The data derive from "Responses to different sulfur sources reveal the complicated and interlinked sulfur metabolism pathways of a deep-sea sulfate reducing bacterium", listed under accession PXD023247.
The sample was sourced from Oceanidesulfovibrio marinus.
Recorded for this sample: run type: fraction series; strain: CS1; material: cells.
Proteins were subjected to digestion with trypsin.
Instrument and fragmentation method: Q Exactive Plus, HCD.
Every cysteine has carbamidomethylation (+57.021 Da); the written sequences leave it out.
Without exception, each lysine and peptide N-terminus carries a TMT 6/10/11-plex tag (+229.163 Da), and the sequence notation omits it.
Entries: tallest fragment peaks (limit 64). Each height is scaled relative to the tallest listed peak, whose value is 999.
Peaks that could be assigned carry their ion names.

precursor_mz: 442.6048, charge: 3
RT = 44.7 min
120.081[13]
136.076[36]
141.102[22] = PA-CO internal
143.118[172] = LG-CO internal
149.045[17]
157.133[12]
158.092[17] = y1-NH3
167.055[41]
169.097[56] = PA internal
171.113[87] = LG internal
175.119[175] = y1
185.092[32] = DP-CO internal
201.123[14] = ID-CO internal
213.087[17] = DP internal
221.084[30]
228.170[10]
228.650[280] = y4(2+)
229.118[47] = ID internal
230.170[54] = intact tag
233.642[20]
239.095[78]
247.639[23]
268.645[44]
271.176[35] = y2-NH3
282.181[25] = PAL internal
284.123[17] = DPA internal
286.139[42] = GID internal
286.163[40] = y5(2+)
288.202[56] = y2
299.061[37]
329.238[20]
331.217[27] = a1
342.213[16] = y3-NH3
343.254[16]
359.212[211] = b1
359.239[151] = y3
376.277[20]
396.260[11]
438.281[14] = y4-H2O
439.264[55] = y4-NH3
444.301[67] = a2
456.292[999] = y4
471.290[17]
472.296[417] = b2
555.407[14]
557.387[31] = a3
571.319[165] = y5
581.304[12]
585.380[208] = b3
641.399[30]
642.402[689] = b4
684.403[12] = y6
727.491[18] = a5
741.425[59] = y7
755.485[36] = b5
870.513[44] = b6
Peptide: ELLGIDPALR
Est. probability: 0.99
Formula: C57[13C]4H105N14[15N]O17; Monoisotopic mass: 1324.7917 Da; Explained intensity: 90%; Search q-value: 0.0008